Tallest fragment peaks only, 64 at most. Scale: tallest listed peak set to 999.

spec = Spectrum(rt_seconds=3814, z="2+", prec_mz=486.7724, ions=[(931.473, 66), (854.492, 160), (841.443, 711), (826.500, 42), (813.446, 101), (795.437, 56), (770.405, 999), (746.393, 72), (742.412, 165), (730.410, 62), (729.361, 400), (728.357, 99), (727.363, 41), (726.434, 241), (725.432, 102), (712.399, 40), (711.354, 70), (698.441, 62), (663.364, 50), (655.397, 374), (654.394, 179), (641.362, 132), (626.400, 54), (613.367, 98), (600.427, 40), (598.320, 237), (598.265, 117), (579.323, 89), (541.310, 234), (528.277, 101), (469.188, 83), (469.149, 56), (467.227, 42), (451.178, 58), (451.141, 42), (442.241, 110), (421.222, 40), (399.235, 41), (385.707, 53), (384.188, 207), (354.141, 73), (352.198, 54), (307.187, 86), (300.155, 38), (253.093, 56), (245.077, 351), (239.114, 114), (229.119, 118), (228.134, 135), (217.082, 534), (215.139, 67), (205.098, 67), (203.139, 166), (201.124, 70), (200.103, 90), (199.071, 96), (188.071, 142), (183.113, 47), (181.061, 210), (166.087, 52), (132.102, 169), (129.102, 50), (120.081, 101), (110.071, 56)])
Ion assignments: [(770.405, "b6"), (841.443, "b7"), (132.102, "y1"), (203.139, "y2"), (742.412, "a6"), (641.362, "b5"), (813.446, "a7"), (528.277, "b4"), (613.367, "a5"), (215.139, "a2"), (730.410, "y6"), (385.707, "b6²⁺"), (399.235, "b3"), (712.399, "y6-H2O"), (421.222, "b7²⁺")]
Proposed peptides:
#1 LERELEAL	confident, 99%
PTMs: none
Formula: C42H73N11O15
Precursor mass error: +1.5 ppm
Backbone bonds with an ion: 6 of 7
From protein: Nestin (NES, P48681)
Position in protein: 133-140
Order taken from the database: L1-E2

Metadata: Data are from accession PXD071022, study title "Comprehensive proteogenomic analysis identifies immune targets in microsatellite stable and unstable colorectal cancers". Sample organism: Homo sapiens. HLA class I immunopeptidomics of primary colorectal tumours was combined with matched RNA-seq. The aim was to find tumour-associated and aberrantly expressed tumour-specific antigens, and to test whether microsatellite-stable tumours are antigen poor compared with microsatellite-unstable ones. Each tumour gave one immunoprecipitation, injected twice. Sample conditions: material: primary tumor tissue (large intestine); clinical group: colorectal adenocarcinoma; extract: HLA class I peptides (W6/32 immunoprecipitation). No protease was added before measurement. MS used: Orbitrap Ascend.